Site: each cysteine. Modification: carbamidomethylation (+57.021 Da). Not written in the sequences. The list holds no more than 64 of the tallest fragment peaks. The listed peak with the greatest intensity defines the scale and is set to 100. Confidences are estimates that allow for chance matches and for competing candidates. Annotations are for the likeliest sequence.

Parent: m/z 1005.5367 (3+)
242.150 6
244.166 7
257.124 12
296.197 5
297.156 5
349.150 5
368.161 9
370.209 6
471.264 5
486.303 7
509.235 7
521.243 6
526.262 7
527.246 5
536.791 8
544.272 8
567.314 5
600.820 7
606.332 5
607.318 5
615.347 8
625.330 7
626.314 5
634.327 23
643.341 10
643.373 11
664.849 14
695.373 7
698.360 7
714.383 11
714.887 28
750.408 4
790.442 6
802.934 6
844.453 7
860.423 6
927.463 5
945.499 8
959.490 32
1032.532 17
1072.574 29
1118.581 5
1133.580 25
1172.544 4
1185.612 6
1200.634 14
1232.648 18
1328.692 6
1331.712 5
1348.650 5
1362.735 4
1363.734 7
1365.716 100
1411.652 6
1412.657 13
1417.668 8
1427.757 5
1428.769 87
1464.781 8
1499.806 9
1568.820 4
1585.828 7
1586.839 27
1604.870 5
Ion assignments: 296.197 = int. PVV, 370.209 = int. IQQ, 471.264 = b4, 521.243 = int. PM[Oxidation]LY, 567.314 = int. PEVIQ, 606.332 = a5, 634.327 = b5, 695.373 = int. PEVIQQ, 860.423 = b7, 959.490 = b8, 1072.574 = b9, 1200.634 = b10, 1328.692 = b11, 1427.757 = b12, 1585.828 = b14
Putative IDs:
- LPM[Oxidation]LYPEVIQQVSAPVVTSTTQEKPKD	0.70
- PLM[Oxidation]LYPEVIQQVSAPVVTSTTQEKPKD	0.15

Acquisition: The sample material stems from Homo sapiens. Recorded for this sample: strain: A549; material: cells; treatment: TNF-alpha; extract: diGly ubiquitin remnant enrichment, SCX fractionation; method: SILAC labelling; fraction: 2. The fragments were produced by HCD.